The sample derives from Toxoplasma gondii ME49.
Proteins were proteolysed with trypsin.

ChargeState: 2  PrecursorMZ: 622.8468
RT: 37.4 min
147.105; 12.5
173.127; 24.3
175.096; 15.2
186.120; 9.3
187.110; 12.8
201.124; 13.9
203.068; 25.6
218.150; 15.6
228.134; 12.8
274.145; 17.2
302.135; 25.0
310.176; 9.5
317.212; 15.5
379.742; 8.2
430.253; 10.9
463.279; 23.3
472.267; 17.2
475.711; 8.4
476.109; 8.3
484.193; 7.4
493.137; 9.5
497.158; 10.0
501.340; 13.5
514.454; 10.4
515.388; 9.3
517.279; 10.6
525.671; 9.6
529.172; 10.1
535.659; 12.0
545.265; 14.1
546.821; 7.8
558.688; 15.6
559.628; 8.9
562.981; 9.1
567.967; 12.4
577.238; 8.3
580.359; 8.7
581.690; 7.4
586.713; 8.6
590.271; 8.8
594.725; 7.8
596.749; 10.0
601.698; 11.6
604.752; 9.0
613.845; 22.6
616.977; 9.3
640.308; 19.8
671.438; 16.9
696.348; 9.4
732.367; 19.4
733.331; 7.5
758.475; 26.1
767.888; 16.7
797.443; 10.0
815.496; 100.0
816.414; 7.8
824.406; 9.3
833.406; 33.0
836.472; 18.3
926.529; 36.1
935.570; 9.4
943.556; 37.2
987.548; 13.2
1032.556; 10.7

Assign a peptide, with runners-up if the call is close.
#1 SDVQGSGLALVAK	secure, 99%

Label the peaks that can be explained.
201.12: y2-NH3
203.07: b2
218.15: y2
302.14: b3
379.74: y8++
463.28: y10-H2O++
501.34: y5
613.85: prec-H2O++
671.44: y7
758.48: y8
815.50: y9
926.53: y10-NH3
943.56: y10

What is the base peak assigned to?
m/z: 815.496 | Ion: y9 | Description: the last 9 residues (GSGLALVAK), charge 1+

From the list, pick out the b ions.
b2 and b3.

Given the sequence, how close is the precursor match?
The calculated value is m/z 622.8459, and the resulting error is +1.5 ppm.